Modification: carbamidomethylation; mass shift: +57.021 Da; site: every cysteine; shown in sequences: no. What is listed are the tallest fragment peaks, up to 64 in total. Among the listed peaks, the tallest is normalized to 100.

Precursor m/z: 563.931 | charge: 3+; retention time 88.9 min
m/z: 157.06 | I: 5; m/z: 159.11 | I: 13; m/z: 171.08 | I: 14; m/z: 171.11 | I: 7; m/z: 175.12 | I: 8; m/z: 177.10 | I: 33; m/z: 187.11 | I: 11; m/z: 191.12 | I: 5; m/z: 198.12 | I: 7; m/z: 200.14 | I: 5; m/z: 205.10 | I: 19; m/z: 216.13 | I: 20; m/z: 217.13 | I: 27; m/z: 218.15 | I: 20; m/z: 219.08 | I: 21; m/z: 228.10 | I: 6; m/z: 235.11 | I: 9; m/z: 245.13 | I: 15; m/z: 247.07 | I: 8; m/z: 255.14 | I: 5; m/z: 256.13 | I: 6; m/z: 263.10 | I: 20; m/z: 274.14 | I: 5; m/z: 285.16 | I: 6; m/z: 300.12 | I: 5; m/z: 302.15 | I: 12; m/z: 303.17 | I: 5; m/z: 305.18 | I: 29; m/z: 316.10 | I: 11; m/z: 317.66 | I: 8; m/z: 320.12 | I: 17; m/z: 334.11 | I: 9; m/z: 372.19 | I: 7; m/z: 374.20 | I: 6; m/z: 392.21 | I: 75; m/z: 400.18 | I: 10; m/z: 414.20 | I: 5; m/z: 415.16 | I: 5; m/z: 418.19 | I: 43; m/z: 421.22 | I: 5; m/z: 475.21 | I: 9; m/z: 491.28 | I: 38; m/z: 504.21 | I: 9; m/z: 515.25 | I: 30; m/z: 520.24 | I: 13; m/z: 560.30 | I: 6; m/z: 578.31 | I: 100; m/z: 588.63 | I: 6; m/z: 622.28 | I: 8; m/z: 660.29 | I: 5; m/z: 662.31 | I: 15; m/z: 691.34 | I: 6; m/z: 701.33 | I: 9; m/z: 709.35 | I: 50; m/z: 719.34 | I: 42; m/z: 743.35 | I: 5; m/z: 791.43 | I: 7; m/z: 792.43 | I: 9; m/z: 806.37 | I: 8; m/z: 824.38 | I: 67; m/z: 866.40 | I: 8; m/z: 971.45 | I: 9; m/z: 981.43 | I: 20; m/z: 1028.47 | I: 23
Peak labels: 218.15 = y2 | 305.18 = y3 | 392.21 = y4 | 491.28 = y5 | 578.31 = y6 | 709.35 = y7 | 824.38 = y8 | 971.45 = y9 | 1028.47 = y10 | 216.13 = b2 | 303.17 = b3 | 418.19 = b4 | 515.25 = b5 | 662.31 = b6 | 719.34 = b7 | 866.40 = b8 | 981.43 = b9 | 200.14 = y2-H2O | 374.20 = y4-H2O | 560.30 = y6-H2O | 691.34 = y7-H2O | 806.37 = y8-H2O | 198.12 = b2-H2O | 285.16 = b3-H2O | 400.18 = b4-H2O | 701.33 = b7-H2O | 159.11 = int(SV-CO) | 177.10 = int(FG-CO) | 187.11 = int(SV) | 205.10 = int(FG) | 217.13 = int(PF-CO) | 219.08 = int(MS) | 235.11 = int(FD-CO) | 245.13 = int(PF) | 247.07 = int(DM) | 256.13 = int(SVS-H2O) | 263.10 = int(FD) | 274.14 = int(SVS) | 300.12 = int(SDP) | 302.15 = int(PFG) | 316.10 = int(DMS-H2O) | 320.12 = int(GFD) | 334.11 = int(DMS)
Possible sequences:
  SKSDPFGFDMSVSSAK, secure
Modifications: none; Elemental formula: C73H112N18O26S; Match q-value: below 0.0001; Organism: Ruegeria pomeroyi

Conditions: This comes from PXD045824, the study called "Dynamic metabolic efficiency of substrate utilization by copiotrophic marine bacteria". Organisms in this study: Alteromonas macleodii and Ruegeria pomeroyi DSS-3. Sample details: strain: DSS-3; material: cells; medium: acetate. The protease here was trypsin. Spectra from Orbitrap Fusion.